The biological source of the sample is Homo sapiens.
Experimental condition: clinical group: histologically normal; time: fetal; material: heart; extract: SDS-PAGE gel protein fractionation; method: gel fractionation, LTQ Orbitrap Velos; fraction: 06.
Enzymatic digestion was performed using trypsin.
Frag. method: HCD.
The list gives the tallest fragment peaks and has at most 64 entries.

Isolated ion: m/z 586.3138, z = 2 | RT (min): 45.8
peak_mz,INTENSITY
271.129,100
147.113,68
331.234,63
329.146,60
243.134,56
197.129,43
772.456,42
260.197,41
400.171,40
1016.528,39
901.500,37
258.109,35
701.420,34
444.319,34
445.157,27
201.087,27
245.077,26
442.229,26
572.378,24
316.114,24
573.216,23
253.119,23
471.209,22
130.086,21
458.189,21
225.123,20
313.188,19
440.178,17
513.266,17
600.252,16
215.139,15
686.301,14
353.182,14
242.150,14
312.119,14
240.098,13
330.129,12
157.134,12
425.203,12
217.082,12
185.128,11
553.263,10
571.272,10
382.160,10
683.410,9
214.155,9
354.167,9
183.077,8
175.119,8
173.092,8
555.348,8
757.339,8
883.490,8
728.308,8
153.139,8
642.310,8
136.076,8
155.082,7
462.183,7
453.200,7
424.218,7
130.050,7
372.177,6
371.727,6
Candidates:
1. (ac)-LDEAEQLALK (about even, 50%)
2. (ac)-LDEAEQIALK (about even, 50%)
Mass alone cannot separate the I and L versions.
Fragment matches for the leading candidate: 271.129 is b2+, 147.113 is y1+, 331.234 is y3+, 329.146 is internal-AEQ, 243.134 is a2+, 772.456 is y7+, 260.197 is y2+, 400.171 is b3+, 1016.528 is y9+, 901.500 is y8+, 258.109 is internal-EQ, 701.420 is y6+, 444.319 is y4+, 445.157 is internal-DEAE, 201.087 is internal-EA, 245.077 is internal-DE, 442.229 is internal-AEQL, 572.378 is y5+, 316.114 is internal-DEA, 253.119 is b2-H2O+, 471.209 is b4+, 130.086 is y1-NH3+, 458.189 is internal-EAEQ, 313.188 is internal-QLA, 600.252 is b5+, 242.150 is internal-QL, 312.119 is internal-EAE-H2O, 240.098 is internal-EQ-H2O, 330.129 is internal-EAE, 157.134 is internal-LA-CO, 217.082 is internal-DE-CO, 185.128 is internal-LA, 382.160 is b3-H2O+, 683.410 is y6-H2O+, 214.155 is internal-QL-CO, 183.077 is internal-EA-H2O, 173.092 is internal-EA-CO, 555.348 is y5-NH3+, 883.490 is y8-H2O+, 728.308 is b6+, 453.200 is b4-H2O+, 372.177 is a3+